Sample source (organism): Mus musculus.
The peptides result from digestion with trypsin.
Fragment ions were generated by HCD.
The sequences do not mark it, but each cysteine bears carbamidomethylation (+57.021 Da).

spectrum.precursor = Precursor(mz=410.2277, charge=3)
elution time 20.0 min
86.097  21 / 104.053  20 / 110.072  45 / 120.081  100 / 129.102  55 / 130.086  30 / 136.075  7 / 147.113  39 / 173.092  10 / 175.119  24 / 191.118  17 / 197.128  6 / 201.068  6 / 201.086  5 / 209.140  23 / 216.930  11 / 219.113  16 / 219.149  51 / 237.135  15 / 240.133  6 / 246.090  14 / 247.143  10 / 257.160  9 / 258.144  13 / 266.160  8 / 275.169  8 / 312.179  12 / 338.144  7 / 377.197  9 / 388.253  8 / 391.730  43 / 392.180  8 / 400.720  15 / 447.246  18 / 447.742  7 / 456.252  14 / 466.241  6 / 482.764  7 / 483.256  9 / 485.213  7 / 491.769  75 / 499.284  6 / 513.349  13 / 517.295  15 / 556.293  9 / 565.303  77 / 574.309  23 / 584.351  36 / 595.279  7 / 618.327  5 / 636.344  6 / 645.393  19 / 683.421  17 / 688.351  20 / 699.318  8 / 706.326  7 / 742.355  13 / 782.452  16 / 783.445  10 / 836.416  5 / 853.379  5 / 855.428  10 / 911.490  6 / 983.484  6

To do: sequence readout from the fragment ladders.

The precursor is at m/z 410.2277, its charge is 3+, and its neutral mass is 1227.661 Da.

y ladder as read from the C-terminus, with water plus a proton (19.018) as the base:
y1 147.113: +128.095 = K
y2 275.169: +128.056 = Q
y3 388.253: +113.084 = L/I
y4 517.295: +129.042 = E
y5 645.393: +128.098 = K
y6 782.452: +137.059 = H
y7 911.490: +129.038 = E
Step from the last y ion to MH+: 317.18 = a stretch that the mass alone does not identify

What the steps support is [gap 317.18]EHKELQK; they leave the rest open. L = Leu or Ile.

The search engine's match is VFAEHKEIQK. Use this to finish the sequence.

The gap of 317.18 is VFA, calculated 317.174.
The peptide's calculated mass is 1227.661 Da.

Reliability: 0.99
Ions assigned: 86.10 is Imm-L/I; 110.07 is Imm-H; 120.08 is Imm-F; 129.10 is y1-H2O; 130.09 is y1-NH3; 147.11 is y1; 173.09 is int. AE-CO; 191.12 is int. FA-CO; 201.09 is int. AE; 219.11 is int. FA; 219.15 is a2; 247.14 is b2; 257.16 is y2-H2O; 258.14 is y2-NH3; 266.16 is int. HK; 275.17 is y2; 338.14 is int. AEH; 388.25 is y3; 391.73 is y6^2+; 447.25 is y7-H2O^2+; 447.74 is y7-NH3^2+; 456.25 is y7^2+; 466.24 is int. AEHK; 482.76 is y8-H2O^2+; 483.26 is y8-NH3^2+; 485.21 is int. FAEH; 491.77 is y8^2+; 499.28 is y4-H2O; 517.30 is y4; 556.29 is y9-H2O^2+; 565.30 is y9^2+; 645.39 is y5; 782.45 is y6; 911.49 is y7